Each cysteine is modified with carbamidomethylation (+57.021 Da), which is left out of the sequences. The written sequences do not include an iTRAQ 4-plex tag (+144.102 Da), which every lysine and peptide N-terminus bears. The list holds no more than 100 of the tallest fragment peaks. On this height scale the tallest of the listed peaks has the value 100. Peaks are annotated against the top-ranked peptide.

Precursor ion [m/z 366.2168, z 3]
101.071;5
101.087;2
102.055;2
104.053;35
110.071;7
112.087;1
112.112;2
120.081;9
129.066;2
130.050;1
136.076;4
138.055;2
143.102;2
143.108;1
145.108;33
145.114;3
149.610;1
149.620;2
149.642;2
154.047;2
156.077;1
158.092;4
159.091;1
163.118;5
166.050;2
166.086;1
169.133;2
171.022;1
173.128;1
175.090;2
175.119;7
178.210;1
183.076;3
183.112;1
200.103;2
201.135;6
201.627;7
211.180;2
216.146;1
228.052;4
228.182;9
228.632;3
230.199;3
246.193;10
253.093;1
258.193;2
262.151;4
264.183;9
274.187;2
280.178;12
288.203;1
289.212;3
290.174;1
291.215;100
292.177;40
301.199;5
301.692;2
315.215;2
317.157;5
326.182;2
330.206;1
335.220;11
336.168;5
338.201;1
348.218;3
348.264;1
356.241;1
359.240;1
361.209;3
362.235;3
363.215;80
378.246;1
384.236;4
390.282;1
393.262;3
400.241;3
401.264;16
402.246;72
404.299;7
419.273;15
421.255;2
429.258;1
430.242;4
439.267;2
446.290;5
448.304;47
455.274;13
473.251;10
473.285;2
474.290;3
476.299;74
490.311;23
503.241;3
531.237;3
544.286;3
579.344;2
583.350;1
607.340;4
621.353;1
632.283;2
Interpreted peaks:
y1	291.215
b2	363.215
b3	476.299
y2-NH3	402.246
a3	448.304
b1	292.177
M immonium	104.053
whole tag	145.108
y3	490.311
y2-H2O	401.264
y2	419.273
a2	335.220
F immonium	120.081
a1	264.183
y2-NH3++	201.627
Q immonium	101.071
b4	607.340
y1-NH3	274.187
a4	579.344
y3-NH3	473.285
internal AQ	200.103
y4	621.353
Plausible peptides:
- FALMAQK (0.99)
Modifications: only the fixed ones; Calculated monoisotopic mass: 1095.6354 Da; Bond coverage: 6 of 6; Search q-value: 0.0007; Taxon: Mus musculus; Order not fixed by the main ion series: none

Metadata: In terms of species, the sample is from Mus musculus. Digestion enzyme: trypsin. Analysis was carried out on Q Exactive.